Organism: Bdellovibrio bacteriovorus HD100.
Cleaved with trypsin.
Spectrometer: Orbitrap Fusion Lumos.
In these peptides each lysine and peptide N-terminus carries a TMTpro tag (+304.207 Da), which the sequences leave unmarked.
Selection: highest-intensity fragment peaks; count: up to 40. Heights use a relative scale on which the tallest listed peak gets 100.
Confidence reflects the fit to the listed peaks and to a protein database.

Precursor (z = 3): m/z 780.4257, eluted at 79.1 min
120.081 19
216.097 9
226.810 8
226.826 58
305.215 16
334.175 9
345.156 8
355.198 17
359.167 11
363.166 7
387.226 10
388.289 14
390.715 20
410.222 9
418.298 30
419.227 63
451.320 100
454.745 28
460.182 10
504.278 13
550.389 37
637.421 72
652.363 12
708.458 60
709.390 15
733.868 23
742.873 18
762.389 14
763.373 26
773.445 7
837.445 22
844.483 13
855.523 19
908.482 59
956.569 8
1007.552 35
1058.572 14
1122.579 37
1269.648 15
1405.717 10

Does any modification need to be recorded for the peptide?
Yes, list oxidation on M3.

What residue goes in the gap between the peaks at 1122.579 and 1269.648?
They sit 147.069 apart, and that matches phenylalanine (F) (residue mass 147.068).

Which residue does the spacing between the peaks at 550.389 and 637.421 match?
The observed gap, 87.032, agrees with the residue mass of serine (S), 87.032.

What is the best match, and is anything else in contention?
ISM(ox)GAGAVDFNTFASVK, probability 99%

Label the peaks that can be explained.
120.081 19 imm. F
216.097 9 internal NT
226.810 8 unassigned
226.826 58 unassigned
305.215 16 intact tag
334.175 9 unassigned
345.156 8 internal FNT-H2O
355.198 17 unassigned
359.167 11 unassigned
363.166 7 internal FNT
387.226 10 unassigned
388.289 14 unassigned
390.715 20 unassigned
410.222 9 unassigned
418.298 30 b1
419.227 63 unassigned
451.320 100 y1
454.745 28 unassigned
460.182 10 unassigned
504.278 13 unassigned
550.389 37 y2
637.421 72 y3
652.363 12 b3
708.458 60 y4
709.390 15 b4
733.868 23 unassigned
742.873 18 unassigned
762.389 14 unassigned
763.373 26 unassigned
773.445 7 b6-CH4SO
837.445 22 b6
844.483 13 b7-CH4SO
855.523 19 y5
908.482 59 b7
956.569 8 y6
1007.552 35 b8
1058.572 14 unassigned
1122.579 37 b9
1269.648 15 b10
1405.717 10 unassigned

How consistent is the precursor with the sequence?
The deviation from the calculated m/z of 780.4235 is +2.8 ppm.